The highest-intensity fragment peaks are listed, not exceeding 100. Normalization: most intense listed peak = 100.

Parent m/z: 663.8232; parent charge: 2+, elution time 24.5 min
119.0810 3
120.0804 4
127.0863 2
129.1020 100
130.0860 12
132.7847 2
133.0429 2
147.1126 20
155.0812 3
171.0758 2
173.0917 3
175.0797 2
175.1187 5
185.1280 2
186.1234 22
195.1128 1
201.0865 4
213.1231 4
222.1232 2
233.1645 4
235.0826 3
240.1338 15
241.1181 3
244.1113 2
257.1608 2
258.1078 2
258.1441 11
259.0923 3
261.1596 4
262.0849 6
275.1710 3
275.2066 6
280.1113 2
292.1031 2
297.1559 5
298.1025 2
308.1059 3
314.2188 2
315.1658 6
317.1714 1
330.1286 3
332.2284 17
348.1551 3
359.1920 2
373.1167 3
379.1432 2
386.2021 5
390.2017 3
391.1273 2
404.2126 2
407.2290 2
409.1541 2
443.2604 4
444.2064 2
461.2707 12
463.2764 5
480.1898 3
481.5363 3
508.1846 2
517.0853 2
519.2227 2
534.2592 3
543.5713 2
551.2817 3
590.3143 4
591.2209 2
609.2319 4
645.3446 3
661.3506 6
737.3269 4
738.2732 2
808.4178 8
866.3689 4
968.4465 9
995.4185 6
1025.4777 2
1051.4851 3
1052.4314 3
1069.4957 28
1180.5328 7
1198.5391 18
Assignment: KETC(+57.02)FAEEGKK (confident, 99%)
Modifications: carbamidomethylation on C4
Elemental formula: C56H91N15O20S
Monoisotopic mass: 1325.6286 Da
Intensity explained: 80%
Organism: Homo sapiens
Observed mass: 1325.632 Da
Residues the ladder does not order: none
Peak identities: 147.1126 y1, 275.2066 y2, 332.2284 y3, 461.2707 y4, 590.3143 y5, 661.3506 y6, 808.4178 y7, 968.4465 y8, 1069.4957 y9, 1198.5391 y10, 258.1441 b2, 359.1920 b3, 519.2227 b4, 737.3269 b6, 866.3689 b7, 995.4185 b8, 1052.4314 b9, 1180.5328 b10, 129.1020 y1-18, 130.0860 y1-17, 314.2188 y3-18, 443.2604 y4-18, 1051.4851 y9-18, 240.1338 b2-18, 241.1181 b2-17, 173.0917 int(AE-28), 186.1234 int(GK), 201.0865 int(AE), 259.0923 int(EE), 262.0849 int(TC(+57.02)), 280.1113 int(C(+57.02)F-28), 297.1559 int(EGK-18), 308.1059 int(C(+57.02)F), 315.1658 int(EGK), 330.1286 int(AEE), 348.1551 int(FAE), 373.1167 int(ETC(+57.02)-18), 379.1432 int(C(+57.02)FA), 391.1273 int(ETC(+57.02)), 409.1541 int(TC(+57.02)F), 444.2064 int(EEGK), 480.1898 int(TC(+57.02)FA), 508.1846 int(C(+57.02)FAE), 120.0804 immonium F, 133.0429 immonium C(cam)

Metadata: Derived from Homo sapiens. Sample details: clinical group: histologically normal; time: adult; material: rectum; extract: basic reversed-phase peptide fractionation; method: basic reversed-phase fractionation, LTQ Orbitrap Elite; fraction: 08. Dissociation method: HCD.